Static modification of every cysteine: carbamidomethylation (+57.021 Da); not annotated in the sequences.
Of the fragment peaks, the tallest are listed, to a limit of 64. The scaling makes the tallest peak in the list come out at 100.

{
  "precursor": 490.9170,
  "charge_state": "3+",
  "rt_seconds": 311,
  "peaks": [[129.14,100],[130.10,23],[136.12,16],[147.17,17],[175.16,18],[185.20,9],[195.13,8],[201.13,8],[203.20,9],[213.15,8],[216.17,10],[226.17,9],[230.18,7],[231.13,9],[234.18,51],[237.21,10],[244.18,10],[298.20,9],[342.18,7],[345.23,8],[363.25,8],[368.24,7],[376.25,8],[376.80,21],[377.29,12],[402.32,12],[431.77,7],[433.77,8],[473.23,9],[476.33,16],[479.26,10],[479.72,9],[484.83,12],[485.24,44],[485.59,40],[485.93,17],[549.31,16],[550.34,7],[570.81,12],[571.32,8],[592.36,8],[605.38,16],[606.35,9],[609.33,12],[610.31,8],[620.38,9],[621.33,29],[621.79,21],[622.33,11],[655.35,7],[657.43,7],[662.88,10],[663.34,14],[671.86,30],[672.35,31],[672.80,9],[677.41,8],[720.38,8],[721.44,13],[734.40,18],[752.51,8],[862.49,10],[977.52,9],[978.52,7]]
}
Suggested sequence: KTTYDKEELESK
Confidence: 0.99
Also possible: nothing close
PTMs: none
Calculated mass: 1469.7250 Da
Bond coverage: 11 of 11
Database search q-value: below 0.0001
Protein match: Heat shock protein DnaJ domain protein (Nmar_0737, A9A4E4)
Taxon: Nitrosopumilus maritimus
Observed mass: 1469.729 Da
Order not fixed by the main ion series: none
Identified fragments:
147.17,y1
234.18,y2
363.25,y3
476.33,y4
605.38,y5
734.40,y6
862.49,y7
431.77,y7²⁺
977.52,y8
570.81,y9²⁺
621.33,y10²⁺
671.86,y11²⁺
230.18,b2
609.33,b5
433.77,b7²⁺
129.14,y1-H2O
216.17,y2-H2O
345.23,y3-H2O
213.15,b2-NH3
662.88,b11²⁺ or y11-H2O²⁺
485.24,prec-H2O³⁺
136.12,imm. Y

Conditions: Taxon: Nitrosopumilus maritimus SCM1. Conditions of this sample: strain: SCM1; material: whole cells; medium: trace metal clean medium with 1 mM ammonia. The proteins were cleaved with trypsin. Analysis was carried out on Orbitrap Fusion. Fragment masses are of low resolution, good to about 0.5 m/z.